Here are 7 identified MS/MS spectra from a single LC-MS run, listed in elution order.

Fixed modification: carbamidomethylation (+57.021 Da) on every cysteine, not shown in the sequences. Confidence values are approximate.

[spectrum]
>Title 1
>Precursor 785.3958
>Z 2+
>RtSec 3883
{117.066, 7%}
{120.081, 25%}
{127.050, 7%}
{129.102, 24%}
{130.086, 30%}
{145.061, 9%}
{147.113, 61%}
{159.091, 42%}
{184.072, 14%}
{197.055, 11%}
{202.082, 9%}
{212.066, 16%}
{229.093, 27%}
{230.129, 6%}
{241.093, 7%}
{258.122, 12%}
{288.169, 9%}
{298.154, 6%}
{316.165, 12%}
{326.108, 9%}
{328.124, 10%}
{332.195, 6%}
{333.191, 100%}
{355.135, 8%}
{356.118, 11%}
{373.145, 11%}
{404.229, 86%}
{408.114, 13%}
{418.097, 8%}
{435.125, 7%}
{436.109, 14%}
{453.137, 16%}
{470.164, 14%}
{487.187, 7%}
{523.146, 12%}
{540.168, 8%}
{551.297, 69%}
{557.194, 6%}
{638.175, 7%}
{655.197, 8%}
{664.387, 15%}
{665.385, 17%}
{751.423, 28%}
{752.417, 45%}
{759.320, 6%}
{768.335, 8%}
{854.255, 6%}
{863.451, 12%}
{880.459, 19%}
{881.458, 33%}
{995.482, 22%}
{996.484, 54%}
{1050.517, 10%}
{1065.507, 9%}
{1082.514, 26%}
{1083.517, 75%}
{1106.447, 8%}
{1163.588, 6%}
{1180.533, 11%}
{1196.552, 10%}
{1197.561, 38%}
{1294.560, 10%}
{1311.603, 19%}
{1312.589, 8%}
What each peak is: y1 at 147.113, y1-NH3 at 130.086, imm. F at 120.081, y1-H2O at 129.102, y9 at 1050.517, y10 at 1163.588, y3 at 332.195
Potential peptides:
  ASFTLNQLEYAANK [strong]
PTMs: none | Calculated monoisotopic mass: 1568.7835 Da | Protein's organism: Segatella baroniae
Further peaks fit a co-eluting peptide: GSNNNSDESLFAWK [z=2] - b2 at 145.061, y2 at 333.191, b4 at 373.145, y3 at 404.229, b5 at 487.187, y4 at 551.297, y7 at 880.459, y8 at 995.482, y9 at 1082.514, y10 at 1196.552

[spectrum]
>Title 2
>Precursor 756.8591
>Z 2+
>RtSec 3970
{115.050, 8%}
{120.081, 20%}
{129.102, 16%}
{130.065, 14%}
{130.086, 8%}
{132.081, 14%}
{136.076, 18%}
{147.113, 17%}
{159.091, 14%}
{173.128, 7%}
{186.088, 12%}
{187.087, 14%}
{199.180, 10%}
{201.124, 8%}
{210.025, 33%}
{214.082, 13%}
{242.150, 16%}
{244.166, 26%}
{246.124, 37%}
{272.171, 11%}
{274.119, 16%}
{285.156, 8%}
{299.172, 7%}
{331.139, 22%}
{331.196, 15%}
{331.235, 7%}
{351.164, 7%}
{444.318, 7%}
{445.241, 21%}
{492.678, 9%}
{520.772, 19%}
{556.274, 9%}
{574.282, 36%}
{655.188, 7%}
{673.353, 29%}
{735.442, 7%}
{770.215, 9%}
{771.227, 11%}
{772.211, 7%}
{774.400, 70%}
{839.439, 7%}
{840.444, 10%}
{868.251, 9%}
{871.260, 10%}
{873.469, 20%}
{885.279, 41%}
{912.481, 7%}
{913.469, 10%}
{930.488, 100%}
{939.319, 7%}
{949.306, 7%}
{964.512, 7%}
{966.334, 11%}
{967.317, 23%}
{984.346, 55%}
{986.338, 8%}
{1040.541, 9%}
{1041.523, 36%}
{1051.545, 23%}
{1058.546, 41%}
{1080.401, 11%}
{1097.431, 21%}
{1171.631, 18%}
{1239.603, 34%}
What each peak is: a2 at 246.124, y11 at 1239.603, y9 at 1051.545, b3 at 331.139, imm. Y at 136.076, y1 at 147.113, y1-H2O at 129.102, b2 at 274.119, imm. W at 159.091, y1-NH3 at 130.086, y8 at 964.512, y4 at 444.318, y6 at 735.442, y3 at 331.235
Potential peptides:
  SWGMSNDYQLAIK [very strong]
PTMs: none | Calculated monoisotopic mass: 1511.7079 Da | Protein's organism: Segatella baroniae

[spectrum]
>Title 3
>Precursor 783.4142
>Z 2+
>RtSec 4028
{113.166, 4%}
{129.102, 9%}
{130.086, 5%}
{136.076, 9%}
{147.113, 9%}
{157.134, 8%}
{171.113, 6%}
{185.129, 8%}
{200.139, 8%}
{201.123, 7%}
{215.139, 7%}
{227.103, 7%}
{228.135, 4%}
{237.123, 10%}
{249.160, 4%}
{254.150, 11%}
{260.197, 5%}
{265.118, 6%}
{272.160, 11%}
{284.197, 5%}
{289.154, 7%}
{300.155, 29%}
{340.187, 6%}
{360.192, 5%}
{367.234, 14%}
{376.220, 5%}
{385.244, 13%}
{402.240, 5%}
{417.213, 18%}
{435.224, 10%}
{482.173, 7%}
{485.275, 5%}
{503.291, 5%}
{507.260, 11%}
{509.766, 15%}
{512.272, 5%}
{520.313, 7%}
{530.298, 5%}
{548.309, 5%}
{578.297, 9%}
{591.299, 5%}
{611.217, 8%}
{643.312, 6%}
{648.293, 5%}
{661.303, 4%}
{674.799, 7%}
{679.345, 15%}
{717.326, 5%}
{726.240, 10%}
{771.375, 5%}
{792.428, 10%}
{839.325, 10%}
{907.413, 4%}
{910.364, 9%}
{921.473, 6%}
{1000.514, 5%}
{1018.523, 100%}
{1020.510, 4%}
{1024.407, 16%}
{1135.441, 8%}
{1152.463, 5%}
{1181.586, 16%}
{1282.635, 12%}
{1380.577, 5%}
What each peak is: y9 at 1018.523, y10 at 1181.586, y9++ at 509.766, y6 at 679.345, b4-H2O at 367.234, b4 at 385.244, y11 at 1282.635, internal GIT-H2O at 254.150, internal GIT at 272.160, y4 at 507.260, internal TY-CO at 237.123, y7 at 792.428, internal GITY at 435.224, y1 at 147.113, y5 at 578.297, imm. Y at 136.076, y1-H2O at 129.102, internal PE at 227.103, a5 at 520.313, internal IT at 215.139, y8 at 921.473, internal PEI at 340.187, internal TY at 265.118, internal PEITAM at 643.312, b2 at 171.113, b3 at 284.197, y3 at 376.220, internal PEITA at 512.272, y1-NH3 at 130.086, b5-H2O at 530.298, b5 at 548.309, y10++ at 591.299, y9-H2O at 1000.514
Potential peptides:
  LGITYPEITAMQTK [very strong]
PTMs: none | Calculated monoisotopic mass: 1564.8171 Da | Protein's organism: Segatella baroniae

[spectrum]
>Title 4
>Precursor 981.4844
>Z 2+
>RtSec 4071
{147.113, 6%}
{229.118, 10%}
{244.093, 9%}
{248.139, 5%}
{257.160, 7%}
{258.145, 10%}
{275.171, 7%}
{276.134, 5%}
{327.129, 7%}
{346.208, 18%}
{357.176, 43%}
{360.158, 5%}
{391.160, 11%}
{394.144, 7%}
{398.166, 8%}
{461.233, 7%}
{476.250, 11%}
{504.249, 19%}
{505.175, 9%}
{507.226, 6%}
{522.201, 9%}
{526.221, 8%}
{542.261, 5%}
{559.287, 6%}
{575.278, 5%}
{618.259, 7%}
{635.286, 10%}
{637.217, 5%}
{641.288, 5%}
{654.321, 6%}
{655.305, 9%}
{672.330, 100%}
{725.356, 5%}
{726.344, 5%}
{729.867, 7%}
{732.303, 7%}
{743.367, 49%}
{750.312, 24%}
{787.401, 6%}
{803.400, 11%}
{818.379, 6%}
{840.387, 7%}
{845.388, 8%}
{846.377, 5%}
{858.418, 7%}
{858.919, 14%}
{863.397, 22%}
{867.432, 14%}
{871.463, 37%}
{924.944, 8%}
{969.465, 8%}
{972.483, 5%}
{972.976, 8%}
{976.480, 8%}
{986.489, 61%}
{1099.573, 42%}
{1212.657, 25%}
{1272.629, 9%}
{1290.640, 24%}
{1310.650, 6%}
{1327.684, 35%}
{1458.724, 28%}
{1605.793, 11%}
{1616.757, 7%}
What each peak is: y6 at 672.330, y9 at 986.489, y7 at 743.367, b3 at 357.176, y10 at 1099.573, y8 at 871.463, y12 at 1327.684, y13 at 1458.724, y11 at 1212.657, b6 at 750.312, b11 at 1290.640, b7 at 863.397, b4 at 504.249, y3 at 346.208, y15++ at 867.432, y15-NH3++ at 858.919, y14 at 1605.793, internal DQF at 391.160, a4 at 476.250, y14++ at 803.400, y2-NH3 at 258.145, b2 at 229.118, b5 at 635.286, internal DQFM at 522.201, y6-NH3 at 655.305, internal DQ at 244.093, b11-H2O at 1272.629, parent-NH3++ at 972.976, b8 at 976.480, internal APND at 398.166, y16++ at 924.944, internal PNDAQ at 526.221, y9-NH3 at 969.465, b7-H2O at 845.388, y4 at 461.233, b5-NH3 at 618.259, internal FMD at 394.144, b6-H2O at 732.303, y2-H2O at 257.160, b14 at 1616.757, y2 at 275.171, y15-H2O++ at 858.418, internal PND at 327.129, y13++ at 729.867, y12-NH3 at 1310.650, y6-H2O at 654.321, y1 at 147.113, internal FMDL at 507.226, y5 at 575.278, y7-NH3 at 726.344, internal QF at 276.134, internal MDL at 360.158, internal QF-CO at 248.139, b7-NH3 at 846.377, y7-H2O at 725.356, parent-H2O++ at 972.483
Potential peptides:
  LDQFMDLIDKAPNDAQK [very strong]
PTMs: none | Calculated monoisotopic mass: 1960.9564 Da | Protein's organism: Segatella baroniae

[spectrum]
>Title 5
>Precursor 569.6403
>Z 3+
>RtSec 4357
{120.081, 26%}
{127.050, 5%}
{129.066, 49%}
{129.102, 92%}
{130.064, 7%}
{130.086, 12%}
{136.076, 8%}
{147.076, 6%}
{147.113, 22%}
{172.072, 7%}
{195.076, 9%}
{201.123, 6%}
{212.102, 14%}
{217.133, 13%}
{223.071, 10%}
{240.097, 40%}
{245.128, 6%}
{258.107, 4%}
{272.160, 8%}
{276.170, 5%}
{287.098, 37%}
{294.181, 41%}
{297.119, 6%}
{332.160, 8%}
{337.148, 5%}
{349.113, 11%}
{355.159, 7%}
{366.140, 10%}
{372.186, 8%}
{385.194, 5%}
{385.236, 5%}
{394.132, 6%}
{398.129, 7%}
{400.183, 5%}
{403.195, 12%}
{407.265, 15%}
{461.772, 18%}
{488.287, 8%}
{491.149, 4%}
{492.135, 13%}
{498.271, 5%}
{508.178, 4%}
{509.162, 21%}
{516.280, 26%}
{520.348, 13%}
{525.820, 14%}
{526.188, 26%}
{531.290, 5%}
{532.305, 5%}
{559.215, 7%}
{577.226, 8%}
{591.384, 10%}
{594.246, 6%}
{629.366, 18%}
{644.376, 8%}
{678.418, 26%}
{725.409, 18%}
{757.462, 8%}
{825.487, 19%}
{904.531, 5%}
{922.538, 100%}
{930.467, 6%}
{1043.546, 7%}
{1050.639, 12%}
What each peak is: y8 at 922.538, y1-H2O at 129.102, y2 at 294.181, b2-H2O at 240.097, internal GND at 287.098, internal PFSAL at 516.280, imm. F at 120.081, b5-H2O at 526.188, y6 at 678.418, y1 at 147.113, y7 at 825.487, y13++ at 725.409, internal PFSALI at 629.366, y8++ at 461.772, y3 at 407.265, y9++ at 525.820, internal PF-CO at 217.133, y4 at 520.348, internal PFSA at 403.195, y1-NH3 at 130.086, y9 at 1050.639, y5 at 591.384, internal SAL at 272.160, internal PFS at 332.160, internal GN at 172.072, b3-H2O at 297.119, internal PF at 245.128, y2-H2O at 276.170, internal GNDI at 400.183, y8-H2O at 904.531, b2 at 258.107
Potential peptides:
  EQGNDIKPFSALIFK [very strong]
PTMs: none | Calculated monoisotopic mass: 1705.9039 Da | Protein's organism: Segatella baroniae

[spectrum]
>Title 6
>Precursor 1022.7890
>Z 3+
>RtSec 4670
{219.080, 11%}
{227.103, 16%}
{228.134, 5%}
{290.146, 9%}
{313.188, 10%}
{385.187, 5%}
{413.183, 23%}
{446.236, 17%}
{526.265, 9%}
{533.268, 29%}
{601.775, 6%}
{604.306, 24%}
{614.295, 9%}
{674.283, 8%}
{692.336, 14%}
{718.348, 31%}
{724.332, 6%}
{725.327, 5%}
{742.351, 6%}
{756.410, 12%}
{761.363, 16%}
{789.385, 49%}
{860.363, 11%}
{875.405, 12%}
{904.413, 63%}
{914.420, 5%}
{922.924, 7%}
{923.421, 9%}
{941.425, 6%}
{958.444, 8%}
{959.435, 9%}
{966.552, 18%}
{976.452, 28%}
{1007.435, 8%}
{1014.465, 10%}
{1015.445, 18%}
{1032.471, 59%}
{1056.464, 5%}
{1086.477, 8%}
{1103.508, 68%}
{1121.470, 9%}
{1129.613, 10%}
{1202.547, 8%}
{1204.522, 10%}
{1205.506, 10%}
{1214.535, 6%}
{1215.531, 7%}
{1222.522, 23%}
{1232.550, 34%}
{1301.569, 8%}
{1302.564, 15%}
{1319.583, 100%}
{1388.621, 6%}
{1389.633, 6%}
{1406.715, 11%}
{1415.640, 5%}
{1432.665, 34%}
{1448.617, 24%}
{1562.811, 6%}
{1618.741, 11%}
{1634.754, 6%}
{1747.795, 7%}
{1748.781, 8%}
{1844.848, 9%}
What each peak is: b11 at 1319.583, y11 at 1103.508, y9 at 904.413, y10 at 1032.471, y8 at 789.385, y12 at 1232.550, y14 at 1432.665, y7 at 718.348, y5 at 533.268, b12 at 1448.617, y6 at 604.306, b10 at 1222.522, internal PEW at 413.183, y10-NH3 at 1015.445, y4 at 446.236, internal PSKDWF at 761.363, internal PE at 227.103, b7 at 860.363, y15 at 1618.741, a2 at 219.080, internal PSK at 313.188, y10-H2O at 1014.465, y2 at 290.146, y17++ iso1 at 923.421, b9 at 1121.470, y17 at 1844.848, internal PSKDW at 614.295, internal PEWL at 526.265, b8 at 1007.435, y11-NH3 at 1086.477, b11-H2O at 1301.569, b6 at 674.283, y12-NH3 at 1215.531, y17++ at 922.924, b14 at 1747.795, y12-H2O at 1214.535, y17-NH3++ at 914.420, y14-NH3 at 1415.640
Potential peptides:
  DMPSKDWFNTPEWLSEAQDANASGVDR [very strong]
PTMs: none | Calculated monoisotopic mass: 3065.3461 Da | Protein's organism: Segatella baroniae

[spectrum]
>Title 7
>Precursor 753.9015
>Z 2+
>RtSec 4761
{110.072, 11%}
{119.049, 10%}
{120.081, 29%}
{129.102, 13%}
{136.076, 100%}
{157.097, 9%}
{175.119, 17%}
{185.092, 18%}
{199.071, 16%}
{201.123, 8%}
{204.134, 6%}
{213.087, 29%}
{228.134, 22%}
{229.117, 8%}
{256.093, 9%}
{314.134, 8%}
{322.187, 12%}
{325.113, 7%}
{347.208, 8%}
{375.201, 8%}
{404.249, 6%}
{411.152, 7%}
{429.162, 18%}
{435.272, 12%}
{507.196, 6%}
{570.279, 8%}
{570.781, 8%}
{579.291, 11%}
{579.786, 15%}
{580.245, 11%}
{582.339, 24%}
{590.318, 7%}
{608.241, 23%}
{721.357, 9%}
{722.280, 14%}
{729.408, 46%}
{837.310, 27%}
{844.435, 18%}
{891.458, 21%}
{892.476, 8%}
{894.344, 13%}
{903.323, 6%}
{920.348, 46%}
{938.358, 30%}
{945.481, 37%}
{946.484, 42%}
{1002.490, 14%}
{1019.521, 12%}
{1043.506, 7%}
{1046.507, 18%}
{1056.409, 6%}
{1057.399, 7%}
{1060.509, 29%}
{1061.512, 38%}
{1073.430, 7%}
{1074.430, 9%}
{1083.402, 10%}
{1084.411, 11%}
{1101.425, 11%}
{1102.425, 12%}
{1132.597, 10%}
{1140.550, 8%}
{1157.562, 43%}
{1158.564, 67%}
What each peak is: imm. F at 120.081, b3 at 228.134, y9 at 891.458, y10-NH3 at 1002.490, a2 at 129.102, y10 at 1019.521, y11 at 1132.597, b2 at 157.097, y7 at 721.357, b4 at 375.201, a4 at 347.208, y6 at 590.318, y2 at 204.134, y4 at 404.249
Potential peptides:
  GVAFIQGLMGESIGK [strong]
PTMs: none | Calculated monoisotopic mass: 1505.7912 Da | Protein's organism: Segatella baroniae

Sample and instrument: The sample is from Segatella baroniae B14. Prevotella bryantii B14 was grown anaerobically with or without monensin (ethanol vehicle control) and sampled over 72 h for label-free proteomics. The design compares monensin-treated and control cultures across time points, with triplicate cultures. The sample: strain: B14; material: cells; medium: M2-B. Digested with trypsin. Instrument: Q Exactive HF; fragmentation: HCD.